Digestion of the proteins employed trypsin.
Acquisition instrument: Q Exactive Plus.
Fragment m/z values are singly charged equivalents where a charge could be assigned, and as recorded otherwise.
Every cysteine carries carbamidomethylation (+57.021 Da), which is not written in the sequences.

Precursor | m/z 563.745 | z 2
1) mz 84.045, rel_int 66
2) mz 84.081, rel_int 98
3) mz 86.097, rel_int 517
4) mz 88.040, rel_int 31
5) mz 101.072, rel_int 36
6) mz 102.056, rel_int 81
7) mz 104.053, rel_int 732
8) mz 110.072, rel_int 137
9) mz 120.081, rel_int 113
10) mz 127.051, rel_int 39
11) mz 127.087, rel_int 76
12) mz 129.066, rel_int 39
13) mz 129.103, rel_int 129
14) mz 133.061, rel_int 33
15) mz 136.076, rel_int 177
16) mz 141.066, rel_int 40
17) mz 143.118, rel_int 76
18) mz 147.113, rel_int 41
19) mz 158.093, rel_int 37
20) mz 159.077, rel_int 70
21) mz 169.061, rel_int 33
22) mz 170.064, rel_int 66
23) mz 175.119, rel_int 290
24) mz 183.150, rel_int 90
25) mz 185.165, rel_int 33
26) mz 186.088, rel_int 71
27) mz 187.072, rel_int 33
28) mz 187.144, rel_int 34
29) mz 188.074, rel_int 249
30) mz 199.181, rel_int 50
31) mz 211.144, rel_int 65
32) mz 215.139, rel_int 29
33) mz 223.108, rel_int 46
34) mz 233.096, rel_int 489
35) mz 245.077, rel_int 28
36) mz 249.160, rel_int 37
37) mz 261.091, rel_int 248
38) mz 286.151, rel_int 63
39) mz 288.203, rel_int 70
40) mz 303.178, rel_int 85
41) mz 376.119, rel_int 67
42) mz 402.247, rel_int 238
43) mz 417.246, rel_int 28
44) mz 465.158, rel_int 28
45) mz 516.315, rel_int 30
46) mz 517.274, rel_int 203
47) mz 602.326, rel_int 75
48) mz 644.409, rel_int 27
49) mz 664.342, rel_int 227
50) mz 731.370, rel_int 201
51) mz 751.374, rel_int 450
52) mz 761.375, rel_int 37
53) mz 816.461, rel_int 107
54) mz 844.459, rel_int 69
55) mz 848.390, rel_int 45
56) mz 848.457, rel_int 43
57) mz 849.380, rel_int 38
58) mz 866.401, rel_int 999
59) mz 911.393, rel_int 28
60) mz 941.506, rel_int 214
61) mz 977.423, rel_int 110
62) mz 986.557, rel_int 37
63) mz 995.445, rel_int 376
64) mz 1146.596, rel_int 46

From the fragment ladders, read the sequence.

Since the precursor at m/z 563.745 has charge 2+, its neutral mass is 1125.475 Da.

Beginning at water plus a proton (19.018), read the y ions from the C-terminus:
y1 175.119: +156.101 = R
y2 303.178: +128.059 = Q
y3 402.247: +99.069 = V
y4 517.274: +115.027 = D
y5 664.342: +147.068 = F
y6 751.374: +87.032 = S
y7 866.401: +115.027 = D
y8 995.445: +129.044 = E
From the last y ion up to MH+: 131.04 = M

Beginning at a proton (1.007), read the b ions from the N-terminus:
b2 261.091: +260.084 = perhaps E + M (order unknown)
b3 376.119: +115.028 = D

Peptide match MEDSFDVQR; calc. mass 1125.476 Da.

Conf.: 0.99
Assigned peaks:
175.119: y1
303.178: y2
402.247: y3
517.274: y4
664.342: y5
751.374: y6
866.401: y7
995.445: y8
261.091: b2
376.119: b3
158.093: y1-NH3
286.151: y2-NH3
848.390: y7-H2O
849.380: y7-NH3
233.096: a2
245.077: internal ED
84.045: Imm-E-H2O
88.040: Imm-D
101.072: Imm-Q
102.056: Imm-E
104.053: Imm-M
120.081: Imm-F